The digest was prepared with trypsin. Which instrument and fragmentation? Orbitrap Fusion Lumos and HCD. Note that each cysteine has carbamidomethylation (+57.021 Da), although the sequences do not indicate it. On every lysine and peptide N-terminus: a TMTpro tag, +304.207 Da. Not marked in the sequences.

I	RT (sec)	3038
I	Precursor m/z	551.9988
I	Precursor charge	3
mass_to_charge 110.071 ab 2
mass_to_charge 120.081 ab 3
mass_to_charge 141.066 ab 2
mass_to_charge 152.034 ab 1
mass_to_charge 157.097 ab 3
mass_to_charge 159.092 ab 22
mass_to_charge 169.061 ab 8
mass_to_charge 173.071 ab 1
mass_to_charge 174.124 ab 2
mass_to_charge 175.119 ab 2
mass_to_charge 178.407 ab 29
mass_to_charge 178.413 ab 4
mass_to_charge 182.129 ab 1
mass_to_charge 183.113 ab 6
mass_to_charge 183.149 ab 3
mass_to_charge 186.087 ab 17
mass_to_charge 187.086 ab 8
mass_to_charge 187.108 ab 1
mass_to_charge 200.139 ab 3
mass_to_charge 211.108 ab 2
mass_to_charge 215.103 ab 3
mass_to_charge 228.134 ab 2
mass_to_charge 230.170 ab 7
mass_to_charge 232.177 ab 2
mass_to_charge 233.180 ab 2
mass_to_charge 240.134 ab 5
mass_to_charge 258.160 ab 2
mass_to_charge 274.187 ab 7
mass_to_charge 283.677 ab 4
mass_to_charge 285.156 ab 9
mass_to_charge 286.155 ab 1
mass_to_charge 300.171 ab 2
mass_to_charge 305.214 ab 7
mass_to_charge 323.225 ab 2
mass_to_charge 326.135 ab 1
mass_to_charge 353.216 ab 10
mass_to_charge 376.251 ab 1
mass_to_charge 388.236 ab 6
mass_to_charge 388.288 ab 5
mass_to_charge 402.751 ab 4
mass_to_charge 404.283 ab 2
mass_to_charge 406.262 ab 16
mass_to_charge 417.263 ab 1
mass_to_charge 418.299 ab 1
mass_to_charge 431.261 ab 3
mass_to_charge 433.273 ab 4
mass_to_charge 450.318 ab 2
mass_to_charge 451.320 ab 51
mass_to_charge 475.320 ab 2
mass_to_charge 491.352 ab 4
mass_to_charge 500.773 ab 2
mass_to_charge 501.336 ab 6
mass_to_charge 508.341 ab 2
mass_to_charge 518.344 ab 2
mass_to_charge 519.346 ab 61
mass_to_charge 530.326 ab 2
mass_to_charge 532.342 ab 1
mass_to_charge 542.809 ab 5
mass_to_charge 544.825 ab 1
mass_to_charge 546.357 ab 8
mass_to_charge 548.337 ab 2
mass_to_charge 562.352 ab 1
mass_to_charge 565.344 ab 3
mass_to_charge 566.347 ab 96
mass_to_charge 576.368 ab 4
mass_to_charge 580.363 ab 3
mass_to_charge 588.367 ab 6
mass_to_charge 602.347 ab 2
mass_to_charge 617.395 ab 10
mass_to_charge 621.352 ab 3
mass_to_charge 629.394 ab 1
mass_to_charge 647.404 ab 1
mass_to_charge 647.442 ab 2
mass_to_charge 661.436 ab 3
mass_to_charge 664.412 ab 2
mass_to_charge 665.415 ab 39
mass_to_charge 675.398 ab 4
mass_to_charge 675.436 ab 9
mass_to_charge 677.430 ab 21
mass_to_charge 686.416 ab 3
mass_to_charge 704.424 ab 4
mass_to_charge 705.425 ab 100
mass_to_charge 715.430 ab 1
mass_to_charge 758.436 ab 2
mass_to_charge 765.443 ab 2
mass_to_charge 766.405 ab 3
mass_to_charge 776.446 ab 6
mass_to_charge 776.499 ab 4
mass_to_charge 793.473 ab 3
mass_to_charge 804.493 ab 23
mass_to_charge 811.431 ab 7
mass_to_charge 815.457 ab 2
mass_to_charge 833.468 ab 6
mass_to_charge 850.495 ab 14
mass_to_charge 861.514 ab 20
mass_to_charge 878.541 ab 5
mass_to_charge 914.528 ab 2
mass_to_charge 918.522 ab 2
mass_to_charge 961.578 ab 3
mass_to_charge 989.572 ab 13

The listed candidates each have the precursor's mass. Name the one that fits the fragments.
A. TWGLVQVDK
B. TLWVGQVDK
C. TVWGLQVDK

B

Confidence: very high, 99%
Ion assignments:
| m/z | ion |
|---|---|
| 157.10 | VG internal |
| 159.09 | W immonium |
| 186.09 | GQ internal |
| 187.11 | VD-28 internal |
| 200.14 | QV-28 internal |
| 215.10 | VD internal |
| 228.13 | QV internal |
| 258.16 | WV-28 internal |
| 283.68 | y2(2+) |
| 285.16 | VGQ internal |
| 286.16 | WV internal |
| 300.17 | LW internal |
| 305.21 | tag ion |
| 388.24 | y4-18(2+) |
| 406.26 | b1 |
| 451.32 | y1 |
| 491.35 | a2 |
| 501.34 | b2-18 |
| 519.35 | b2 |
| 548.34 | y2-18 |
| 566.35 | y2 |
| 647.40 | y3-18 |
| 665.42 | y3 |
| 677.43 | a3 |
| 705.43 | b3 |
| 776.45 | y4-17 |
| 776.50 | a4 |
| 793.47 | y4 |
| 804.49 | b4 |
| 833.47 | y5-17 |
| 850.50 | y5 |
| 861.51 | b5 |
| 961.58 | a6 |
| 989.57 | b6 |